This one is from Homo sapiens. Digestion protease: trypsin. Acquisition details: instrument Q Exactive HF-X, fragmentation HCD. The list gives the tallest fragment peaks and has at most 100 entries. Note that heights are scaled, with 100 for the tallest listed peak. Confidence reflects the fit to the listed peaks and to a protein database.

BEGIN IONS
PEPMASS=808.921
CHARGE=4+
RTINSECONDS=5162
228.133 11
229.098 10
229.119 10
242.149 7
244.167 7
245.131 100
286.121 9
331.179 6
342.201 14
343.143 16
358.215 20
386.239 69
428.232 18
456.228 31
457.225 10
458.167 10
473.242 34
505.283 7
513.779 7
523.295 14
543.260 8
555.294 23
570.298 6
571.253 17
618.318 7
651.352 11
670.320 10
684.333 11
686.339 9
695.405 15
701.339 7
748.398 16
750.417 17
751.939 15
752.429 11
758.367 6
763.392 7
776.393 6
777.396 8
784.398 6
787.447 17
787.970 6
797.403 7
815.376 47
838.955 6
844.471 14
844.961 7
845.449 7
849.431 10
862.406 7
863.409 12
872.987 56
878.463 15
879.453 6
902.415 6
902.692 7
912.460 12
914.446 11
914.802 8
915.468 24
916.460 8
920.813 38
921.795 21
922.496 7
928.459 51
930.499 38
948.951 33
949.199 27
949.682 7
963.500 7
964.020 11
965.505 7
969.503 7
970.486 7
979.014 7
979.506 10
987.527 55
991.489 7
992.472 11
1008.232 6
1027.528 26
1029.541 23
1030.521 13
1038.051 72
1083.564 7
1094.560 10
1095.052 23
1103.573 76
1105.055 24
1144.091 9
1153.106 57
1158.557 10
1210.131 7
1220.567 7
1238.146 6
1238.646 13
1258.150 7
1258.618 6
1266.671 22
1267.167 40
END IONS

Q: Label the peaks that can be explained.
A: int(QV) at 228.133, int(PM) at 229.098, int(LD) at 229.119, int(IQ) at 242.149, b2 at 245.131, int(PMG) at 286.121, int(LLD) at 342.201, int(PMGG) at 343.143, b3 at 358.215, y4 at 386.239, int(PMGGI) at 456.228, b4 at 473.242, y5 at 523.295, int(PMGGIV) at 555.294, b5 at 570.298, y6 at 651.352, y12^2 at 695.405, b6 at 701.339, y7 at 750.417, y13^2 at 751.939, b7 at 758.367, y14^2 at 787.447, b8 at 815.376, y15^2 at 844.471, y16^2 at 872.987, y26^3 at 920.813, b9 at 928.459, y17^2 at 930.499, y18-17^2 at 979.014, y18^2 at 987.527, b10 at 1027.528, y19^2 at 1038.051, y20-18^2 at 1094.560, y20-17^2 at 1095.052, y20^2 at 1103.573, y21-18^2 at 1144.091, y21^2 at 1153.106, b11 at 1158.557, y23^2 at 1238.146, y23^2 M+1 at 1238.646, y24-17^2 at 1258.150, y24^2 at 1266.671, y24^2 M+1 at 1267.167

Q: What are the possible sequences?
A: MLLDPMGGIVMTNDGNAILREIQVQHPAAK
Conf.: 99%
Alternative assignments: -